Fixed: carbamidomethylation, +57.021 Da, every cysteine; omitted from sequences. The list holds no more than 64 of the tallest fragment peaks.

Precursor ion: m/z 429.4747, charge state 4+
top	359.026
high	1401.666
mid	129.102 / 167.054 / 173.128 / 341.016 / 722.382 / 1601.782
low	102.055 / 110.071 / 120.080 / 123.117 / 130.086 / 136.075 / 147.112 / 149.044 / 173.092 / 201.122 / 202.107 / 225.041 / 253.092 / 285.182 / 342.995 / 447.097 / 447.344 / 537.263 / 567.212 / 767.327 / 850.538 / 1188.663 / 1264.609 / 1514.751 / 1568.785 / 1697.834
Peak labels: 147.112 y1 +K, 537.263 y4 +ENF, 722.382 y6 +GK, 1264.609 y11, 1401.666 y12 +H, 1514.751 y13 +L, 1601.782 y14 +S, 201.122 b2 +LS, 129.102 y1-H2O, 130.086 y1-NH3, 173.128 a2, 102.055 immonium E, 110.071 immonium H, 120.080 immonium F
Rank 1: LSLHDAENIGKENFK - 99%
Modifications: none
Molecular formula: C75H119N21O25
Error: +0.6 ppm
Matched intensity: 35%
Source protein: Long-chain-fatty-acid--CoA ligase 5 (Acsl5, Q8JZR0)
Protein positions: 231-245
Species: Mus musculus

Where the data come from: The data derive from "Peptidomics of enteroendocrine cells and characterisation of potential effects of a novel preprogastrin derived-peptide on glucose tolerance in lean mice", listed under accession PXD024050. Sample origin: Mus musculus. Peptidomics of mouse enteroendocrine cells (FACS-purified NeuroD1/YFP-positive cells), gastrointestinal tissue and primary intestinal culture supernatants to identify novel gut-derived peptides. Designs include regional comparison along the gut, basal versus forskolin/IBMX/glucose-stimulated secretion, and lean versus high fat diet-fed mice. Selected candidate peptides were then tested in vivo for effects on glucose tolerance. Protease treatment was omitted before the peptides were measured. Recorded on Q Exactive.